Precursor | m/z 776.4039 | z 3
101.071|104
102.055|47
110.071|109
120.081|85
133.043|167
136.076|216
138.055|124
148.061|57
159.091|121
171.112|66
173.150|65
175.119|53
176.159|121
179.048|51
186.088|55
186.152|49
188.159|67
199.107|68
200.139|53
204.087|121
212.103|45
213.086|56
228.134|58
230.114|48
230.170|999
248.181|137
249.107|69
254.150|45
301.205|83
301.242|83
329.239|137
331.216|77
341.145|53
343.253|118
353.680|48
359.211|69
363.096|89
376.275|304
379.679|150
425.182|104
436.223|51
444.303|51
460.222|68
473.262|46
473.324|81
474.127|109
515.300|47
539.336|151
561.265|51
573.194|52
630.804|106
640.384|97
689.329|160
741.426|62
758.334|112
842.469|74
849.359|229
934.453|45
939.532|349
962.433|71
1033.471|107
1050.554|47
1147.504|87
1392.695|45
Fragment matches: y1 at 376.275; y2 at 539.336; y3 at 640.384; y4 at 741.426; y5 at 842.469; y6 at 939.532; b2 at 460.222; b3 at 561.265; b4 at 689.329; b5 at 849.359; b6 at 962.433; b7 at 1033.471; b8 at 1147.504; y7-17 at 1050.554; imm(Q) at 101.071; imm(C(cam)) at 133.043; imm(Y) at 136.076; whole tag at 230.170
Best candidate: [TMT6plex]-DDTQC[Carbamidomethyl]LANLQPTTTYK[TMT6plex] 99%
Mods: a TMT 6/10/11-plex tag on the N-terminus, carbamidomethylation on C5 and a TMT 6/10/11-plex tag on K16 | Theoretical neutral mass: 2326.1881 Da | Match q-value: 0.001 | Stretches of unproven order: D1-D2, L9-Q10

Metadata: In terms of species, the sample is from Equus caballus. Recorded for this sample: material: saliva; mixed conditions: acute abdominal disease and healthy horses with pooled internal standard. The proteins underwent trypsin digestion. Spectra were acquired on Q Exactive Plus.